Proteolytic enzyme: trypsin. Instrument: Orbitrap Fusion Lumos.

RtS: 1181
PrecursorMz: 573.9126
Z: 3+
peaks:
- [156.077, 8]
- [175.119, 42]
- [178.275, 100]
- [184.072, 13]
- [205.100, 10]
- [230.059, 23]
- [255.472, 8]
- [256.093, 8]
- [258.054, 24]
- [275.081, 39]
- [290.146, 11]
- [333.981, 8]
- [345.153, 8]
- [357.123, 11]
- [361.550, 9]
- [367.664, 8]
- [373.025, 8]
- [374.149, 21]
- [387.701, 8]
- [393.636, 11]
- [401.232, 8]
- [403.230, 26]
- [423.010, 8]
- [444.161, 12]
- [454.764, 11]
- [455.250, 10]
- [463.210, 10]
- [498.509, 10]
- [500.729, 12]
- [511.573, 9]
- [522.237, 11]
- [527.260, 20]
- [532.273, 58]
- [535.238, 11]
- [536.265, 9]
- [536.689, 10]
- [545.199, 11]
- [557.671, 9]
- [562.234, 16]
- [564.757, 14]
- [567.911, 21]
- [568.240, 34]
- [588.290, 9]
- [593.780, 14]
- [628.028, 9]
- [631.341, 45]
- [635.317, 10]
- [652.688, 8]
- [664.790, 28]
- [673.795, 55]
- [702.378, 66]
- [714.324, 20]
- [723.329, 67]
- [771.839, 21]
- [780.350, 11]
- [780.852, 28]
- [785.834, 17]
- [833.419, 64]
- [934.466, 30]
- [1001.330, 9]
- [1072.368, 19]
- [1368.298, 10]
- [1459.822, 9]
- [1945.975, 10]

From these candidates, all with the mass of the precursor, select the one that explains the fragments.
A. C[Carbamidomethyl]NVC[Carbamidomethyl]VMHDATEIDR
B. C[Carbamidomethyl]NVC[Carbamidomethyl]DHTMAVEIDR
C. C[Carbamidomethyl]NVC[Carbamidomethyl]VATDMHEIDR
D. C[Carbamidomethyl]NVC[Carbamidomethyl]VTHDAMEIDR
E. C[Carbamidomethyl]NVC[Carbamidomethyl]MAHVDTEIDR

Answer: B
Totals of matched b and y ions: 10 for A, 18 for B, 10 for C, 10 for D and 10 for E.

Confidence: 99%
Fragment matches: 723.33 (y(12)++); 702.38 (y(6)); 833.42 (y(7)); 532.27 (y(4)); 673.80 (y(11)++); 631.34 (y(5)); 175.12 (y(1)); 275.08 (b(2)); 568.24 (prec-NH3+++); 934.47 (y(8)); 664.79 (y(11)-H2O++); 403.23 (y(3)); 258.05 (b(2)-NH3); 374.15 (b(3)); 567.91 (prec-H2O+++); 771.84 (y(13)-NH3++); 714.32 (y(12)-H2O++); 527.26 (y(9)-H2O++); 1072.37 (b(9)-NH3); 593.78 (y(10)++); 444.16 (b(7)++); 393.64 (b(6)++); 780.35 (y(13)++); 545.20 (b(9)++); 357.12 (b(3)-NH3); 290.15 (y(2)); 536.69 (b(9)-NH3++); 1001.33 (b(8)-NH3); 536.27 (y(9)++)